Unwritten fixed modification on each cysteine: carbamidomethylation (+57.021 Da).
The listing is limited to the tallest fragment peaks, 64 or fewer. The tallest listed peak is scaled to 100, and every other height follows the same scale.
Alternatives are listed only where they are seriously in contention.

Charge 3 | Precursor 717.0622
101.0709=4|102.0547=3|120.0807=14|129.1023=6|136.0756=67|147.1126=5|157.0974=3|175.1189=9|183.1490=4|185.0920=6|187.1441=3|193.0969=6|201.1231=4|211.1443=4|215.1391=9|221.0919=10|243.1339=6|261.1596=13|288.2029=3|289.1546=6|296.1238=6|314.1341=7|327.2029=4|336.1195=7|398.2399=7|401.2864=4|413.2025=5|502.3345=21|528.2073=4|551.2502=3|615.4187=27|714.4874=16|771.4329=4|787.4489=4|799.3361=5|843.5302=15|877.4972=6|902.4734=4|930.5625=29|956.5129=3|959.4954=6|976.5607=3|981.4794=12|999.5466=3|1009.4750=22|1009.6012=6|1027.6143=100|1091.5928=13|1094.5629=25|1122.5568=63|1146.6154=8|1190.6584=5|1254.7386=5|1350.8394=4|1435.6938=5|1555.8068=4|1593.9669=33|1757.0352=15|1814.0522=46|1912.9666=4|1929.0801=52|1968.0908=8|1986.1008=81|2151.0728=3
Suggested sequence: YGDGYSRPLLPSEVLTILR (prob. 0.99)
Mods: none | Calculated mass: 2148.1579 Da | Precursor error: +3.2 ppm | Order taken from the database: S6-R7, P8-L9
Annotation:
101.0709=4 = ?|102.0547=3 = imm. E|120.0807=14 = ?|129.1023=6 = ?|136.0756=67 = imm. Y|147.1126=5 = ?|157.0974=3 = internal PS-CO|175.1189=9 = y1|183.1490=4 = internal PL-CO|185.0920=6 = internal PS|187.1441=3 = internal LT-CO|193.0969=6 = a2|201.1231=4 = ?|211.1443=4 = internal PL|215.1391=9 = internal LT|221.0919=10 = b2|243.1339=6 = ?|261.1596=13 = ?|288.2029=3 = y2|289.1546=6 = ?|296.1238=6 = internal PSE-H2O|314.1341=7 = internal PSE|327.2029=4 = ?|336.1195=7 = b3|398.2399=7 = ?|401.2864=4 = y3|413.2025=5 = internal PSEV|502.3345=21 = y4|528.2073=4 = ?|551.2502=3 = ?|615.4187=27 = y5|714.4874=16 = y6|771.4329=4 = ?|787.4489=4 = ?|799.3361=5 = b7|843.5302=15 = y7|877.4972=6 = ?|902.4734=4 = ?|930.5625=29 = y8|956.5129=3 = ?|959.4954=6 = ?|976.5607=3 = ?|981.4794=12 = a9|999.5466=3 = ?|1009.4750=22 = b9|1009.6012=6 = y9-H2O|1027.6143=100 = y9|1091.5928=13 = ?|1094.5629=25 = a10|1122.5568=63 = b10|1146.6154=8 = ?|1190.6584=5 = ?|1254.7386=5 = ?|1350.8394=4 = y12|1435.6938=5 = b13|1555.8068=4 = ?|1593.9669=33 = y14|1757.0352=15 = y15|1814.0522=46 = y16|1912.9666=4 = ?|1929.0801=52 = y17|1968.0908=8 = y18-H2O|1986.1008=81 = y18|2151.0728=3 = ?

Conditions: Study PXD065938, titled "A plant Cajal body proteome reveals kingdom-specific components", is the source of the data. This one is from Nicotiana benthamiana. The protease used was trypsin. Fragment m/z values are singly charged equivalents where a charge could be assigned, and as recorded otherwise.